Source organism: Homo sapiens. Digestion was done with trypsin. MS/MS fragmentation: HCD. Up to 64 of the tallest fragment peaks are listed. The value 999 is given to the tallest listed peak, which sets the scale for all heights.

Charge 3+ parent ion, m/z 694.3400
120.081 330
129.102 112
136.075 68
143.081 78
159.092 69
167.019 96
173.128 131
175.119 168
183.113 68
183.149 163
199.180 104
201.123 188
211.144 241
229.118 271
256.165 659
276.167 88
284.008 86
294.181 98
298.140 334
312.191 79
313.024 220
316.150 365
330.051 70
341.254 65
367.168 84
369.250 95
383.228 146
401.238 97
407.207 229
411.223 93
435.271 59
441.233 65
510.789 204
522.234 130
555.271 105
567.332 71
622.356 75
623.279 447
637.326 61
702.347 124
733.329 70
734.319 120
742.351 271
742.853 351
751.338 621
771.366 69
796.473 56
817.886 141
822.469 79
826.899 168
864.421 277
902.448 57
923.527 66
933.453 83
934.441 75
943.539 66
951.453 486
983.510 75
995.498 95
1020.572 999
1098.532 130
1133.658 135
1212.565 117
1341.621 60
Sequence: IDSLPLTENFSLQTDMTR
Confidence in the match: very likely
Runners-up: nothing close
Mods: none
Elemental formula: C89H145N23O32S
Calculated monoisotopic mass: 2080.0147 Da
Bond coverage: 14 of 17
Organism: Homo sapiens
Measured neutral mass: 2079.998 Da
Order not fixed by the main ion series: I1-D2, P5-T7
Labelled peaks:
120.081 330 immonium F
129.102 112 none
136.075 68 none
143.081 78 none
159.092 69 none
167.019 96 none
173.128 131 none
175.119 168 y1
183.113 68 none
183.149 163 internal LP-CO
199.180 104 none
201.123 188 a2
211.144 241 internal LP
229.118 271 b2
256.165 659 none
276.167 88 y2
284.008 86 none
294.181 98 internal PLT-H2O
298.140 334 b3-H2O
312.191 79 internal PLT
313.024 220 none
316.150 365 b3
330.051 70 none
341.254 65 none
367.168 84 y6-H2O^2+
369.250 95 none
383.228 146 none
401.238 97 none
407.207 229 y3
411.223 93 b4-H2O
435.271 59 none
441.233 65 internal PLTE
510.789 204 none
522.234 130 y4
555.271 105 none
567.332 71 none
622.356 75 none
623.279 447 y5
637.326 61 none
702.347 124 internal PLTENF
733.329 70 y6-H2O
734.319 120 y6-NH3
742.351 271 none
742.853 351 none
751.338 621 y6
771.366 69 none
796.473 56 none
817.886 141 y14-H2O^2+
822.469 79 none
826.899 168 y14^2+
864.421 277 y7
902.448 57 none
923.527 66 none
933.453 83 y8-H2O
934.441 75 none
943.539 66 none
951.453 486 y8
983.510 75 b9
995.498 95 none
1020.572 999 none
1098.532 130 y9
1133.658 135 none
1212.565 117 y10
1341.621 60 y11